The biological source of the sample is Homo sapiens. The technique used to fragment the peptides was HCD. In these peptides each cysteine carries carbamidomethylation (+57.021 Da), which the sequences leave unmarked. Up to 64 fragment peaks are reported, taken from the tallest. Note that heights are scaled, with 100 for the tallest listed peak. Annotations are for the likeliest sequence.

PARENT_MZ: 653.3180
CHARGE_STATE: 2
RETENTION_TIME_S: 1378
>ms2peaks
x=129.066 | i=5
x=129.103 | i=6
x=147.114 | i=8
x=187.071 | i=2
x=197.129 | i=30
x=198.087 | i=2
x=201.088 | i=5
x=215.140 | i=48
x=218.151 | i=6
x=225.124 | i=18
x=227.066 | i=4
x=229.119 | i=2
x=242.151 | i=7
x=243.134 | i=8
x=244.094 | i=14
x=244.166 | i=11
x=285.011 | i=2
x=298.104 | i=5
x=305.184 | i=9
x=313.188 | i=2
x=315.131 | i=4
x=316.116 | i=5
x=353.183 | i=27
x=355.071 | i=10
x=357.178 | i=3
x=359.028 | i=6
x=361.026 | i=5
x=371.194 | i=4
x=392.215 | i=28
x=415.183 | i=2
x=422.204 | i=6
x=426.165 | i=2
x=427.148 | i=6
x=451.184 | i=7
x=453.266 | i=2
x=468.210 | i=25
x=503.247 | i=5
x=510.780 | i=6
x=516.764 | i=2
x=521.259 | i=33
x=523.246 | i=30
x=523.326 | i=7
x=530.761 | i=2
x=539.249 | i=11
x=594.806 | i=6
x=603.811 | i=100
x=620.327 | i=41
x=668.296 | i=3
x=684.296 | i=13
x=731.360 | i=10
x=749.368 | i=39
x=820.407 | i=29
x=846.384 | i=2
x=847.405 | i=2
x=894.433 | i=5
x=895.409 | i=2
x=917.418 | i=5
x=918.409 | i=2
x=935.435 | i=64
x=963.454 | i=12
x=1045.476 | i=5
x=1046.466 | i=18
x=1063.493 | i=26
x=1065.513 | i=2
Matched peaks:
129.103	y1-H2O
147.114	y1
187.071	internal DA
201.088	internal AE
215.140	a2
218.151	y2
225.124	b2-H2O
229.119	internal EV
242.151	internal LQ
243.134	b2
244.094	internal QD
298.104	internal DAE-H2O
305.184	y3
315.131	internal QDA
316.116	internal DAE
353.183	b3-H2O
357.178	internal LQD
371.194	b3
392.215	y4
415.183	internal DAEV
468.210	b4-H2O
503.247	y5-H2O
521.259	y5
523.246	y10-H2O²⁺
539.249	b5-H2O
620.327	y6
668.296	b6-H2O
731.360	y7-H2O
749.368	y7
820.407	y8
917.418	y9-H2O
918.409	y9-NH3
935.435	y9
1045.476	y10-H2O
1046.466	y10-NH3
1063.493	y10
Sequences that fit: {"ELQDAEVESSAK": "99%"}
Theoretical neutral mass: 1304.6096 Da
Precursor error: +9.1 ppm
Cleavages seen: 10 of 11
Protein: Opioid growth factor receptor (OGFR, Q9NZT2)
Species: Homo sapiens